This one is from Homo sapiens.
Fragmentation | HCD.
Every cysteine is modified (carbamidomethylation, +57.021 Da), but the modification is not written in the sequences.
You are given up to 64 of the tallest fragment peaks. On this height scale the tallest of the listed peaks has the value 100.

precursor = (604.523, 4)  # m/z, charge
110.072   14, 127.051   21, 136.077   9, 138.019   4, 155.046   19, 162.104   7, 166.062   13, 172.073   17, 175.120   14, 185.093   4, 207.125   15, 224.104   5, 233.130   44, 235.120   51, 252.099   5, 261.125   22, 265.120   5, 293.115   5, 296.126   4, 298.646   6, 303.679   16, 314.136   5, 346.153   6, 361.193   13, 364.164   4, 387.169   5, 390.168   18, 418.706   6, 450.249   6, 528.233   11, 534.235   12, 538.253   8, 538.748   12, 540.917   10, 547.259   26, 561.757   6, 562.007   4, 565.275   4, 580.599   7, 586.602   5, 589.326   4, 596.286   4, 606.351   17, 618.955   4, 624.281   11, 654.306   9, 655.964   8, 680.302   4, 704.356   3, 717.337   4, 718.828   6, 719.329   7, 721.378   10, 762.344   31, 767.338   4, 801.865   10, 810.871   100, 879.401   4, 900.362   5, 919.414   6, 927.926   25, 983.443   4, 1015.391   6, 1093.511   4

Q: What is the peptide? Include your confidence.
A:
- GNPYEPHPSEVDQEDDQFRR - secure

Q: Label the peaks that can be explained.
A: 175.120 [y1], 606.351 [y4], 303.679 [y4++], 721.378 [y5], 361.193 [y5++], 418.706 [y6++], 1093.511 [y8], 547.259 [y8++], 654.306 [y10++], 718.828 [y11++], 762.344 [y12++], 810.871 [y13++], 540.917 [y13+++], 879.401 [y14++], 586.602 [y14+++], 927.926 [y15++], 618.955 [y15+++], 561.757 [y18++++], 172.073 [b2], 589.326 [y4-NH3], 704.356 [y5-NH3], 538.253 [y8-H2O++], 538.748 [y8-NH3++], 801.865 [y13-H2O++], 919.414 [y15-NH3++], 983.443 [y16-H2O++], 155.046 [b2-NH3], 252.099 [b3-NH3], 185.093 [int PS], 207.125 [int PH-CO], 233.130 [int PY-CO], 235.120 [int PH], 261.125 [int PY], 265.120 [int YE-CO], 293.115 [int YE], 296.126 [int PSE-H2O], 314.136 [int PSE], 346.153 [int EPH-H2O], 364.164 [int EPH], 390.168 [int PYE], 528.233 [int PSEVD], 624.281 [int PYEPH], 110.072 [Imm-H], 136.077 [Imm-Y], 562.007 [y18++++ 13C], 719.329 [y11++ 13C]